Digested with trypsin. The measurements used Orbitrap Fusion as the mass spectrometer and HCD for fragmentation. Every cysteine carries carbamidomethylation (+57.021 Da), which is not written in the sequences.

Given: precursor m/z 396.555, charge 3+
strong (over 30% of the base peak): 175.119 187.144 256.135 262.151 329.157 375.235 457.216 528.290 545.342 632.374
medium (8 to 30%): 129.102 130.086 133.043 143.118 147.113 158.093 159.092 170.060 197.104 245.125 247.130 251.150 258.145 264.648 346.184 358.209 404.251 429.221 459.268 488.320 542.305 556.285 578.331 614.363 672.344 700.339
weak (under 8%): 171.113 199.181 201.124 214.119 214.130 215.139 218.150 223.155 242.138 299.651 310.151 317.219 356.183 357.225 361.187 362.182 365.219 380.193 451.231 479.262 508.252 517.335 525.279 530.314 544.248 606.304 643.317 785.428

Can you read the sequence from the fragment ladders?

The neutral mass is 1186.643 Da for the 3+ precursor at m/z 396.555.

y series read C-terminus first; origin at water plus a proton (19.018):
y1 175.119: +156.101 = R
y2 262.151: +87.032 = S
y3 375.235: +113.084 = L/I
y4 488.320: +113.085 = L/I
y5 545.342: +57.022 = G
y6 632.374: +87.032 = S
Last y ion to MH+: 555.28 = residues left unassigned

b ladder, read from the N-terminal end, beginning with a proton (1.007):
b2 214.130: +213.123 = a gap that could be G + R, or N + V
b3 329.157: +115.027 = D
b4 457.216: +128.059 = Q
b5 556.285: +99.069 = V
b6 643.317: +87.032 = S
b7 700.339: +57.022 = G

The steps fix <gap 213.123>DQVSGLLSR, where a mass stands for residues that they leave open. L stands for leucine or isoleucine, which have the same mass.

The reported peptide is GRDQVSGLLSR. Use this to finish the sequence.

- GR: calculated 213.123, observed 213.123
Total: 1186.642 Da calculated, 1186.643 Da from the precursor.

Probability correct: 0.99
Peak labels: b4 (457.22); y5 (545.34); y6 (632.37); y3 (375.24); y2 (262.15); a5 (528.29); b3 (329.16); y1 (175.12); a4 (429.22); b7 (700.34); b5 (556.29); y4 (488.32); y2-NH3 (245.13); int GL-CO (143.12); int SGL (258.15); y1-NH3 (158.09); y6-H2O (614.36); y3-NH3 (358.21); a7 (672.34); b2-NH3 (197.10); int LS (201.12); int GL (171.11); b2 (214.13); y3-H2O (357.23); b6 (643.32)
Probable second peptide in the scan: HLEAGCISGLK (3+, m/z 395.54): y1 (147.11); b2 (251.15); y3 (317.22); b3 (380.19); y4 (404.25); b4 (451.23); b5 (508.25); y5 (517.34)